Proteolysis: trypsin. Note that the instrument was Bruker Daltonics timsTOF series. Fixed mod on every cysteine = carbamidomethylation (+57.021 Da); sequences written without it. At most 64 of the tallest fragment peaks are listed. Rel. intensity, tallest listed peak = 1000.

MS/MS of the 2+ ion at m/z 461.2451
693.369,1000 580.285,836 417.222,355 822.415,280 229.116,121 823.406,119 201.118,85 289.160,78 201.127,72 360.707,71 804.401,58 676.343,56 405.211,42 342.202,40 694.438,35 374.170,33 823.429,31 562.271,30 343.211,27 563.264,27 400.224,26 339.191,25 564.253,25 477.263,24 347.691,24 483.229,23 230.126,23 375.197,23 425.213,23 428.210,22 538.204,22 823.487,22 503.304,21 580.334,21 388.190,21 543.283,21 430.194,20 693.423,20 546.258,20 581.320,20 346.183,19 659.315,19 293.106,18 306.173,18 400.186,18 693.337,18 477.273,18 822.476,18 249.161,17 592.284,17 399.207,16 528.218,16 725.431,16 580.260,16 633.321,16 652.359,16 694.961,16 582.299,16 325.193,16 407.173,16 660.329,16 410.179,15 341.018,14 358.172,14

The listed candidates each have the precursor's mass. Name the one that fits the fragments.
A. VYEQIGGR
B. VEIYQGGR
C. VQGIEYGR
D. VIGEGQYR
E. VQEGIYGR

B, peptide VEIYQGGR. The b and y ion matches total 3 for A, 8 for B, 1 for C, 1 for D and 1 for E.

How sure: 99%
Interpreted peaks: 201.127 is a2, 229.116 is b2, 289.160 is y3, 342.202 is b3, 399.207 is y4-H2O, 400.186 is y4-NH3, 405.211 is internal-IYQ, 417.222 is y4, 563.264 is y5-NH3, 580.285 is y5, 633.321 is b5, 676.343 is y6-NH3, 693.369 is y6, 804.401 is y7-H2O, 822.415 is y7